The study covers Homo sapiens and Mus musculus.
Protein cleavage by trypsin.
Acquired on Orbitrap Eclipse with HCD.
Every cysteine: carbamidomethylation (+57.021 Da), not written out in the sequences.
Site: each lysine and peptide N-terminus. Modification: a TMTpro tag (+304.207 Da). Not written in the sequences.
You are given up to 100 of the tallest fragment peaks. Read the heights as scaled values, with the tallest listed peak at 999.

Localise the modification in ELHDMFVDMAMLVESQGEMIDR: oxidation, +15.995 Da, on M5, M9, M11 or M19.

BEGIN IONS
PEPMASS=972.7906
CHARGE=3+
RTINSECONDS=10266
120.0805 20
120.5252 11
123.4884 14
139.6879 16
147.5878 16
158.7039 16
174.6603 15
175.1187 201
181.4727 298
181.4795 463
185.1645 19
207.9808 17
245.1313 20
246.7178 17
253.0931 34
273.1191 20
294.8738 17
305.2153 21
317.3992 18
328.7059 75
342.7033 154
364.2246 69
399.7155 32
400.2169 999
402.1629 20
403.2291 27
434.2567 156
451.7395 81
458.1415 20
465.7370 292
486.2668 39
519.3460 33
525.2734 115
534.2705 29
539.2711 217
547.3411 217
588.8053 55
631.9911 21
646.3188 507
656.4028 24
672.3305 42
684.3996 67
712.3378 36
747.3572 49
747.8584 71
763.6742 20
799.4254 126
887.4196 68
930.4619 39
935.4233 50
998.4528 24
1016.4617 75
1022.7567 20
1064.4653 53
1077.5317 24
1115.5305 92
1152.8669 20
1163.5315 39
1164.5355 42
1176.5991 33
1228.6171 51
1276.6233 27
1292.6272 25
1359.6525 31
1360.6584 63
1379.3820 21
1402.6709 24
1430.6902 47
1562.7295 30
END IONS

So it is M11: ELHDMFVDMAM[+15.9949]LVESQGEMIDR. Placement on M11 fits y12++ at 712.3378 and b10++ at 747.3572; placement on M9 does not. Putting the modification on M11 matches b5++ at 465.7370, b6++ at 539.2711 and b8++ at 646.3188; putting it on M5 does not. A fit to y8 at 935.4233, y9 at 1064.4653 and y10 at 1163.5315 is obtained with M11 and not with M19.

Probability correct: 0.95
Labelled peaks:
F immonium 120.0805
y1 175.1187
int. MI 245.1313
int. HD 253.0931
y2-NH3 273.1191
cleaved tag 305.2153
b3++ 342.7033
b4++ 400.2169
int. ESQG 402.1629
y3 403.2291
b1 434.2567
b5++ 465.7370
a2 519.3460
y4 534.2705
b6++ 539.2711
b2 547.3411
b7++ 588.8053
b8++ 646.3188
a3 656.4028
b3 684.3996
y12++ 712.3378
b10++ 747.3572
b10++ M+1 747.8584
b4 799.4254
b5 930.4619
y8 935.4233
y9 1064.4653
b6 1077.5317
y10 1163.5315
y10 M+1 1164.5355
b7 1176.5991
y11 1276.6233
y12-CH4SO 1359.6525
y13-CH4SO 1430.6902